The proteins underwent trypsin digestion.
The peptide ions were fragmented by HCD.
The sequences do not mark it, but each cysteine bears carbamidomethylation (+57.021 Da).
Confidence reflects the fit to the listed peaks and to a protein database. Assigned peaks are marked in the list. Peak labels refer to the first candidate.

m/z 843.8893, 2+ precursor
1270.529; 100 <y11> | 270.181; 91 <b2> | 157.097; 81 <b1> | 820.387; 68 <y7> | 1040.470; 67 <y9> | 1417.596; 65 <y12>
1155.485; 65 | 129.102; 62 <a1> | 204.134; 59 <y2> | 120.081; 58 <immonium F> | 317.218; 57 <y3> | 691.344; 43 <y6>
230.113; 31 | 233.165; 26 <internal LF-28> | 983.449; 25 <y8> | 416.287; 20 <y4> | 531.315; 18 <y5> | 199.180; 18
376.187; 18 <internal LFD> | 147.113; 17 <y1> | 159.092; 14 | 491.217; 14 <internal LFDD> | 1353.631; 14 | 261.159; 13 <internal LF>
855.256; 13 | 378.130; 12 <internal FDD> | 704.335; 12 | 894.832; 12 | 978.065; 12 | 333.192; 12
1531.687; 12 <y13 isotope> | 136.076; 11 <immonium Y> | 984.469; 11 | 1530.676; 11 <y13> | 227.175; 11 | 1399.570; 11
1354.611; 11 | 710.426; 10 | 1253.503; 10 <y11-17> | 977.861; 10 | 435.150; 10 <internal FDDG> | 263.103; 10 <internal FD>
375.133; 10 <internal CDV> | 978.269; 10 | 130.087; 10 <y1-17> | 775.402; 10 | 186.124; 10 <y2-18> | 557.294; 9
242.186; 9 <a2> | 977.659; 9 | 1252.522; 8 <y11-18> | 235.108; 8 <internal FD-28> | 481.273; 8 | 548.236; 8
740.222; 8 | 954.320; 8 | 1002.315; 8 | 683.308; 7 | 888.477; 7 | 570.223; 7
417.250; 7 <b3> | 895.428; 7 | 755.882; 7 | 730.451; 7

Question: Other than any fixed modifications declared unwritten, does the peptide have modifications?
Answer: Reportable modification: yes; carbamylation on the N-terminus.

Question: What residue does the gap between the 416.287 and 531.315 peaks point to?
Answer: The observed gap, 115.028, agrees with the residue mass of aspartate (D), 115.027.

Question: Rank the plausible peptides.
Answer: [Carbamyl]-LLFDDGYECDVLGK - near certain, 99%

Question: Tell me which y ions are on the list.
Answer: y1, y2, y3, y4, y5, y6, y7, y8, y9, y11, y12 and y13.

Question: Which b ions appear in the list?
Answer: b1, b2 and b3.

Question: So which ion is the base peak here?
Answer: The peak at m/z 1270.529 is the ion y11, which here means the last 11 residues (DDGYECDVLGK), charge 1+.

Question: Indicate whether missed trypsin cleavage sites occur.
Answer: None.